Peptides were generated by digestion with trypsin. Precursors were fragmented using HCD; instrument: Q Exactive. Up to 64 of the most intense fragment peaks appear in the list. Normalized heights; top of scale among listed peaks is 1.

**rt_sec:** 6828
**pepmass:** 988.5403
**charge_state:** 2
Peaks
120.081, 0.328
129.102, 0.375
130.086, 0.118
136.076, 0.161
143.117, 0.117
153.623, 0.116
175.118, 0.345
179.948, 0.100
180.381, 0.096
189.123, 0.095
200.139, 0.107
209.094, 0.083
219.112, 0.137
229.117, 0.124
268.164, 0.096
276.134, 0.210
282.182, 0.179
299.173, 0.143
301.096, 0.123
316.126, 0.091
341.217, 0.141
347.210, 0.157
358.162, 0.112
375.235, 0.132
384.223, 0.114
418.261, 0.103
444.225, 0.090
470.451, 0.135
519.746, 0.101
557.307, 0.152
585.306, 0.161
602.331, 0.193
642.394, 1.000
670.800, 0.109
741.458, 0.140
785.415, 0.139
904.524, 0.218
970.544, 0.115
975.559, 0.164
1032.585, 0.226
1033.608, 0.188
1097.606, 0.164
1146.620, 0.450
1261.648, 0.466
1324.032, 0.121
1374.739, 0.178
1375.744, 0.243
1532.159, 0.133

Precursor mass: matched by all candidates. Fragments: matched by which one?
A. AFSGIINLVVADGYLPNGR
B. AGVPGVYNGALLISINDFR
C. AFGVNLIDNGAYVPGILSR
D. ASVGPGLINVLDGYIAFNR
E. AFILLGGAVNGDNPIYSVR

C. Per candidate, the matched b and y ions number 2 for A, 1 for B, 13 for C, 1 for D and 2 for E.

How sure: 0.90
Peak labels:
642.394: y6
1261.648: y12
1146.620: y11
175.118: y1
120.081: imm F
1375.744: y13 13C
1032.585: y10
904.524: y8
276.134: b3
602.331: b6
1374.739: y13
975.559: y9
136.076: imm Y
585.306: b6-17
341.217: int. NLI
741.458: y7
219.112: b2
375.235: y3
229.117: int. ID
384.223: int. GVNL
268.164: int. PGI